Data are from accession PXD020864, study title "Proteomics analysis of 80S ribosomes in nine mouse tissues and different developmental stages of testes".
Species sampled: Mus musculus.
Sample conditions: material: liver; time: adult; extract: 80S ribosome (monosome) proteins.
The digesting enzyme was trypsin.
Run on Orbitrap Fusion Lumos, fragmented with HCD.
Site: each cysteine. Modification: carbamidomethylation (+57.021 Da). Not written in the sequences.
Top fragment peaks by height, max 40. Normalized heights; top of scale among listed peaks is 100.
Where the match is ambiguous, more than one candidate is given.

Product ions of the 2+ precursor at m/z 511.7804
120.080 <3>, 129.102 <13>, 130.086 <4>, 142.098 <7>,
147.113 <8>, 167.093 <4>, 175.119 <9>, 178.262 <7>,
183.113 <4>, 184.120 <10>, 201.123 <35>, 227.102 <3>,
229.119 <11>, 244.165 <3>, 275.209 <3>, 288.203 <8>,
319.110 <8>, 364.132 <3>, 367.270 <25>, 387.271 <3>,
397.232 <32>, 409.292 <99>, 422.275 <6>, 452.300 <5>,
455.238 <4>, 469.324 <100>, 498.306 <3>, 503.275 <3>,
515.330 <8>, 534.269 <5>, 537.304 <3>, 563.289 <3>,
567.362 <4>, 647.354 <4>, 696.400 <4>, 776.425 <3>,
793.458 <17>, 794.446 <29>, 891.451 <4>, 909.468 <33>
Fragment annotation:
immonium F 120.080
y1-H2O+ 129.102
y1-NH3+ 130.086
y1+ 147.113
a2+ 201.123
b2+ 229.119
y2+ 275.209
y3+ 422.275
y8++ 455.238
y4+ 537.304
y7-H2O+ 776.425
y7+ 794.446
y8-H2O+ 891.451
y8+ 909.468
Plausible peptides: {"IDGSLDFKK": "confident"}
Chemical formula: C46H75N11O15
Cleavages seen: 6 of 8
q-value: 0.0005
Taxon: Mus musculus
Residues the ladder does not order: G3-L5